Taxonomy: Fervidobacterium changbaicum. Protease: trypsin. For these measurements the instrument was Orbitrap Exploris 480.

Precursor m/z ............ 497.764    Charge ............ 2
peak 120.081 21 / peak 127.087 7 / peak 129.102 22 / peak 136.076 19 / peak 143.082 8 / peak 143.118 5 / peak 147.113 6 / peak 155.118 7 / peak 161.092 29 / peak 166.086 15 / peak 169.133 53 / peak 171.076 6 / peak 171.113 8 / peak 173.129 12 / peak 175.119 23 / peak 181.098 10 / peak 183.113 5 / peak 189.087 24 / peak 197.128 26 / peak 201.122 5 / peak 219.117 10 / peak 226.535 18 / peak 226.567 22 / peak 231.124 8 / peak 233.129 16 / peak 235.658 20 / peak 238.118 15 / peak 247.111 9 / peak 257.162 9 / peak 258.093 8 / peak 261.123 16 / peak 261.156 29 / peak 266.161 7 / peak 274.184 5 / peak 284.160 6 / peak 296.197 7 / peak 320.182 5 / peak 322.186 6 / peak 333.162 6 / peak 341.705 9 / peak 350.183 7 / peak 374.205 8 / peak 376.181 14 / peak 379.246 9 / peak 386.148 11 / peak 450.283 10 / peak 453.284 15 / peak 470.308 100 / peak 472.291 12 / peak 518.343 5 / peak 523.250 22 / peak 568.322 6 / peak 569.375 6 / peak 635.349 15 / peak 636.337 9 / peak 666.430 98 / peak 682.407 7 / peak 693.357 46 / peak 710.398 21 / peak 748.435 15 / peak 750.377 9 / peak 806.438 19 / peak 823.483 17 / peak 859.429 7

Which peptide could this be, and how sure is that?
TSIGIFDNK, confident, 99%

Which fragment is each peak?
- 693.36: y6
- 161.09: a2
- 261.16: y2
- 189.09: b2
- 129.10: y1-H2O
- 523.25: y4
- 120.08: imm F
- 806.44: y7
- 376.18: y3
- 636.34: y5
- 284.16: b3-H2O
- 147.11: y1
- 171.08: b2-H2O
Further peaks fit a co-eluting peptide: KHLAPYLPVPVVR, charge 3, m/z 496.97; its peaks: y1 175.12, b2 266.16, b3 379.25, b4 450.28, y4 470.31, y5 569.38, y6 666.43, b6 710.40, b7 823.48